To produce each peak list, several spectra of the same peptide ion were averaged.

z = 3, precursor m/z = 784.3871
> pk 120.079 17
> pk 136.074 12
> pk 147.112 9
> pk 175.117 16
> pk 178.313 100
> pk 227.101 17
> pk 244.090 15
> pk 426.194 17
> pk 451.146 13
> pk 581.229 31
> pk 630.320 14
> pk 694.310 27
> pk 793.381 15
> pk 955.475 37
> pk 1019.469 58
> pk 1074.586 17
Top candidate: ADGLSIILVSSEM[+15.9949]PEVLGM[+15.9949]SDR (probable)
Chemical formula: C98H167N25O37S2 | Intensity explained: 63% | Bond coverage: 6 of 21 | Protein match: Ribose import ATP-binding protein RbsA (rbsA, P04983) | Residues the ladder does not order: A1-G3, L4-M13, P14-E15, G18-D21
Peak identities:
> pk 120.079 17 <none>
> pk 136.074 12 <none>
> pk 147.112 9 <none>
> pk 175.117 16 <y1>
> pk 178.313 100 <none>
> pk 227.101 17 <PE internal>
> pk 244.090 15 <b3>
> pk 426.194 17 <b5-H2O>
> pk 451.146 13 <SSEM[+15.9949] internal>
> pk 581.229 31 <y5>
> pk 630.320 14 <y6-CH4SO>
> pk 694.310 27 <y6>
> pk 793.381 15 <y7>
> pk 955.475 37 <y9-CH4SO>
> pk 1019.469 58 <y9>
> pk 1074.586 17 <none>

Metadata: The origin of the sample is Escherichia coli. Ions fragmented via HCD.